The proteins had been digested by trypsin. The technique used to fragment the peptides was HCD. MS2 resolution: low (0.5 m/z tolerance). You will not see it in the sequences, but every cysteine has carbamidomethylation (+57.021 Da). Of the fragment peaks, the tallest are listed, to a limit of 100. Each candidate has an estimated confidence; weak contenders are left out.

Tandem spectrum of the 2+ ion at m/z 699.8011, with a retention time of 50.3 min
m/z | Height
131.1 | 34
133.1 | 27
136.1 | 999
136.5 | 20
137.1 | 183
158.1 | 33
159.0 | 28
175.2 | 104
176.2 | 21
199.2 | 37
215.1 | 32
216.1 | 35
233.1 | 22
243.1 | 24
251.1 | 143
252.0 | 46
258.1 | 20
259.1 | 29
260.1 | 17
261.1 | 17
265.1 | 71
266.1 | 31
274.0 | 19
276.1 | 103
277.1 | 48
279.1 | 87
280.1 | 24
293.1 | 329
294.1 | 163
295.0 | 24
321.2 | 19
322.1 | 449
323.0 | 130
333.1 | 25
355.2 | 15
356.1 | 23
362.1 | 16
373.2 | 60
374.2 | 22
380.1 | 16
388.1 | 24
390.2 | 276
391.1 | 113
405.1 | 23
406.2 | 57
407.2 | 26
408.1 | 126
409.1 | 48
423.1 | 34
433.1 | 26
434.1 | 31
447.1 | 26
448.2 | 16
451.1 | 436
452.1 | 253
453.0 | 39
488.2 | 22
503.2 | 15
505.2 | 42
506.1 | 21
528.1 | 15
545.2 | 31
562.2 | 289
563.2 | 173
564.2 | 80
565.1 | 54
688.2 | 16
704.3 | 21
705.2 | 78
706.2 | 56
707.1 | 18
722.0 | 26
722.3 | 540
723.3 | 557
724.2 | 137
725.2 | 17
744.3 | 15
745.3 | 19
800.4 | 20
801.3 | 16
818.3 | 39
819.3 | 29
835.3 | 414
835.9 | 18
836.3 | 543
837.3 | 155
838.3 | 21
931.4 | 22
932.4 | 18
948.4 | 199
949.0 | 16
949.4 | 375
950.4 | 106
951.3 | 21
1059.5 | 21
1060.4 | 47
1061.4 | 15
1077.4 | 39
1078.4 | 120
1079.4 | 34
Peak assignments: 175.2 y1 +R, 276.1 y2 +T, 390.2 y3 +N, 505.2 y4 +D, 562.2 y5 +G, 722.3 y6 +C, 835.3 y7 +L, 948.4 y8 +L, 1077.4 y9 +E, 159.0 b1 +[Carbamyl]-D, 322.1 b2 +Y, 451.1 b3 +E, 564.2 b4 +L, 158.1 y1-17, 259.1 y2-17, 373.2 y3-17, 488.2 y4-17, 545.2 y5-17, 704.3 y6-18, 705.2 y6-17, 818.3 y7-17, 931.4 y8-17, 1059.5 y9-18, 1060.4 y9-17, 433.1 b3-18, 423.1 a3, 136.1 immonium Y, 1061.4 y9-17 iso1
Putative peptide: [Carbamyl]-DYELLCGDNTR
Match confidence: 90%
Chemical formula: C56H87N17O23S | Theoretical neutral mass: 1397.5881 Da | Mass error: -0.4 ppm | Bond coverage: 10 of 10 | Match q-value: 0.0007 | Precursor neutral mass: 1397.588 Da | Order not shown by the fragments: none